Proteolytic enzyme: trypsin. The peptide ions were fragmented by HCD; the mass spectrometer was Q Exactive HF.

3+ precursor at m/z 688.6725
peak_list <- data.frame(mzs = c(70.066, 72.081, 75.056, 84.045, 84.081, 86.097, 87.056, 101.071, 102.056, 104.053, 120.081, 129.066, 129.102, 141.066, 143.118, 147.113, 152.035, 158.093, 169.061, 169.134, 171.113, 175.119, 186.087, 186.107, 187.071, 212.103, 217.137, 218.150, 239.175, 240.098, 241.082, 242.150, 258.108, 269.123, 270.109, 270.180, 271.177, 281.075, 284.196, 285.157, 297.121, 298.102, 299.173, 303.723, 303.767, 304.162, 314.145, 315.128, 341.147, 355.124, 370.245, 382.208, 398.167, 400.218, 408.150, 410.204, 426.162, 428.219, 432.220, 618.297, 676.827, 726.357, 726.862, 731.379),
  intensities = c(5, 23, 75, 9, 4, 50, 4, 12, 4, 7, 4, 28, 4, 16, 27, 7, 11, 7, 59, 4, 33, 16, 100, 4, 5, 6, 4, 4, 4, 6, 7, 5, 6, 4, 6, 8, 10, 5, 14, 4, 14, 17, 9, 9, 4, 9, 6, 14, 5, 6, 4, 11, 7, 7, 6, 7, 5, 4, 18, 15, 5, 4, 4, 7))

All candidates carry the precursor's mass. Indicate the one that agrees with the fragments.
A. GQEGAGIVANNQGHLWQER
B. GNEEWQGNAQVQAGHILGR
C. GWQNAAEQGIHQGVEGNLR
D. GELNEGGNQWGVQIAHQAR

A
Match counts for b and y ions: 9 for A, 1 for B, 1 for C and 2 for D.

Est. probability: 99%
Ion assignments: 186.09 (b2), 169.06 (b2-NH3), 86.10 (imm(L/I)), 171.11 (internal-GI), 129.07 (internal-GA), 143.12 (internal-GI-CO), 72.08 (imm(V)), 432.22 (y3), 298.10 (b3-NH3), 175.12 (y1), 618.30 (y4), 297.12 (b3-H2O), 315.13 (b3), 284.20 (internal-IVA), 101.07 (imm(Q)), 299.17 (internal-GAGI), 84.05 (imm(E-H2O)), 304.16 (y2), 270.18 (internal-GIV), 158.09 (a2), 731.38 (y5), 240.10 (internal-QE-H2O), 258.11 (internal-QE), 355.12 (b4-NH3), 187.07 (internal-EG), 426.16 (b5-NH3), 676.83 (y11++), 242.15 (internal-AGI), 102.06 (imm(E)), 726.86 (y12++ isotope), 726.36 (y12++), 87.06 (imm(N)), 285.16 (internal-VAN)